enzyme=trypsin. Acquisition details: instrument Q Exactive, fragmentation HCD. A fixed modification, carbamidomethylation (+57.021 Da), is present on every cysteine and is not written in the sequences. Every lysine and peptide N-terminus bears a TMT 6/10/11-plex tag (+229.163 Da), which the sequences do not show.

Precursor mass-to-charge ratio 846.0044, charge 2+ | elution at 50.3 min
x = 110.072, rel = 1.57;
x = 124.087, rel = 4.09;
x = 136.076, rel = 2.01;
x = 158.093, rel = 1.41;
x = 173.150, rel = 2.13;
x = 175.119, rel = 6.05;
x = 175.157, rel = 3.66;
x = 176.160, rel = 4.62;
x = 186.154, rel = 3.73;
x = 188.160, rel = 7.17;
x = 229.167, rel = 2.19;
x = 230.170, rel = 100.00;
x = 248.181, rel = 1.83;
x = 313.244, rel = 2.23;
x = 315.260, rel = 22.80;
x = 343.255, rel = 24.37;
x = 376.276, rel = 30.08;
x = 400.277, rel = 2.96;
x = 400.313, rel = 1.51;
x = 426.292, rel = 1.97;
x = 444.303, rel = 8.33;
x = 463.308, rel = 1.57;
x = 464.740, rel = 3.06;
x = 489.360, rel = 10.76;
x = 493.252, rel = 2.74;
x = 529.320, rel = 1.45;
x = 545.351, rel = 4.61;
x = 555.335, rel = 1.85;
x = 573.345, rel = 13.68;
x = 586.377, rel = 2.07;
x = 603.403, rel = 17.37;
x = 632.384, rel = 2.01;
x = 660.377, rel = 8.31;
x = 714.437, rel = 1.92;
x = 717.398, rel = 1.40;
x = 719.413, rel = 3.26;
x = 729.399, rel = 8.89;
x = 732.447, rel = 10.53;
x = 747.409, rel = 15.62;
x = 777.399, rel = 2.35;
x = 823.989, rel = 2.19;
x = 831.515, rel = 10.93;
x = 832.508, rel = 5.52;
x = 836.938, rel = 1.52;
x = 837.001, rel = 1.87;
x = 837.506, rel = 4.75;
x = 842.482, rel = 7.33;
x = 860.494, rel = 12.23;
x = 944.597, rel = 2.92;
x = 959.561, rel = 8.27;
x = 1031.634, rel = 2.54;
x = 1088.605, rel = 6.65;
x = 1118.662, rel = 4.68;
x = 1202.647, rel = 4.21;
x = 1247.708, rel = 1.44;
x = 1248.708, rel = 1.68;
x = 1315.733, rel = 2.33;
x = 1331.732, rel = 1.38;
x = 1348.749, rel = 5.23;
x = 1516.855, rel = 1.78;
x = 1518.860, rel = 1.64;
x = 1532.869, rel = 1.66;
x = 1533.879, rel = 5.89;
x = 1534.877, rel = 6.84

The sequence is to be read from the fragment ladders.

Precursor m/z 846.0044, charge 2+, neutral mass 1689.994 Da.

y series, read from the C-terminus, beginning at water plus a proton (19.018):
y1 376.276: +357.258 = K(+229.16)
y2 489.360: +113.084 = L/I
y3 603.403: +114.043 = N
y4 732.447: +129.044 = E
y5 831.515: +99.068 = V
y6 944.597: +113.082 = L/I
y7 1031.634: +87.037 = S
y8 1118.662: +87.028 = S
y9 1247.708: +129.046 = E
y10 1348.749: +101.041 = T
Whole peptide (MH+) minus the last y ion: 342.25 = L/I with the terminal +229.16

The b ladder begins at 1.007 (a proton) and is read from the N-terminus:
b1 343.255: +342.248 = L/I with the terminal +229.16
b2 444.303: +101.048 = T
b3 573.345: +129.042 = E
b4 660.377: +87.032 = S
b5 747.409: +87.032 = S
b6 860.494: +113.085 = L/I
b7 959.561: +99.067 = V
b8 1088.605: +129.044 = E
b9 1202.647: +114.042 = N
b10 1315.733: +113.086 = L/I
Whole peptide (MH+, less water) minus the last b ion: 357.26 = K(+229.16)

The spectrum is assigned to ITESSIVENLK, calculated mass 1689.992 Da. The mass differences alone cannot distinguish L from I.

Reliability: 0.99
Peak assignments: {"230.170": "cleaved tag", "376.276": "y1", "343.255": "b1", "315.260": "a1", "603.403": "y3", "747.409": "b5", "573.345": "b3", "860.494": "b6", "831.515": "y5", "489.360": "y2", "732.447": "y4", "729.399": "b5-H2O", "444.303": "b2", "660.377": "b4", "959.561": "b7", "842.482": "b6-H2O", "1088.605": "b8", "1348.749": "y10", "1118.662": "y8", "545.351": "a3", "1202.647": "b9", "719.413": "a5", "944.597": "y6", "1031.634": "y7", "1315.733": "b10", "586.377": "y3-NH3", "632.384": "a4", "426.292": "b2-H2O", "714.437": "y4-H2O", "837.001": "p-H2O++", "555.335": "b3-H2O", "1248.708": "y9 13C", "1247.708": "y9", "1331.732": "y10-NH3"}